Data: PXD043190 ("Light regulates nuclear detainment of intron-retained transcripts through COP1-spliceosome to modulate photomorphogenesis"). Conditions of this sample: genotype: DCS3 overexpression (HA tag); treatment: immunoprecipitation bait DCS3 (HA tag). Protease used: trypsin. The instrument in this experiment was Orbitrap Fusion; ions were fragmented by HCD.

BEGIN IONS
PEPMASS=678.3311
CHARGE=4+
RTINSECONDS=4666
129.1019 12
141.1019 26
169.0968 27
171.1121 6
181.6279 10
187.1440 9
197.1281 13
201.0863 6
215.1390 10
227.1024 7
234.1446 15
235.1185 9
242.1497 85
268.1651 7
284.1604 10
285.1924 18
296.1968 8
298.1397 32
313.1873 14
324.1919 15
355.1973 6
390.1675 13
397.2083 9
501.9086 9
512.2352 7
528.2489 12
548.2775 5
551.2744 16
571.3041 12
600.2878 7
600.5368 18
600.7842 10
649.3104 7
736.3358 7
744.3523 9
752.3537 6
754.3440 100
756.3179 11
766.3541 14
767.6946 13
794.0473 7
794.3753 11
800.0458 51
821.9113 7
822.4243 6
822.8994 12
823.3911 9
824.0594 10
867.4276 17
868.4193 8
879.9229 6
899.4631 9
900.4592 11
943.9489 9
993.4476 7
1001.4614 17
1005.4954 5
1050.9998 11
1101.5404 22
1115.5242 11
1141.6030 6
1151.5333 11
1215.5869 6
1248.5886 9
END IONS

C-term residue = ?
Residue: lysine (K).

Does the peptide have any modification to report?
No, none to report.

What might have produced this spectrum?
1. AGLAPAEVDEDGKEINPHIPEYMSK (confidence 0.99)

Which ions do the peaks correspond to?
234.1446 (y2 +SK) | 528.2489 (y4 +YM) | 754.3440 (y6 +PE) | 867.4276 (y7 +I) | 1101.5404 (y9 +PH) | 551.2744 (y9++) | 1215.5869 (y10 +N) | 821.9113 (y14++) | 548.2775 (y14+++) | 943.9489 (y16++ +ED) | 1001.4614 (y17++ +D) | 1050.9998 (y18++ +V) | 1115.5242 (y19++ +E) | 767.6946 (y20+++ +A) | 800.0458 (y21+++ +P) | 242.1497 (b3 +AGL) | 313.1873 (b4 +A) | 129.1019 (y1-H2O) | 736.3358 (y6-H2O) | 285.1924 (a4) | 141.1019 (internal AP-CO) | 169.0968 (internal AP) | 171.1121 (internal GL) | 201.0863 (internal AE) | 227.1024 (internal PE) | 235.1185 (internal PH) | 298.1397 (internal PAE) | 390.1675 (internal PEY) | 397.2083 (internal PAEV) | 512.2352 (internal PAEVD)

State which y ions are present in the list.
y2, y4, y6, y7, y9, y10, y14, y16, y17, y18, y19, y20 and y21.

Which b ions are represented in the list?
b3 and b4.

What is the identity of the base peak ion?
The signal at m/z 754.3440 corresponds to y6, namely the last 6 residues (PEYMSK), charge 1+.

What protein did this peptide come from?
Pre-mRNA-splicing factor SLU7-B (SMP2, O23174), residues 26 to 50 (other genes whose proteins hold it: 1).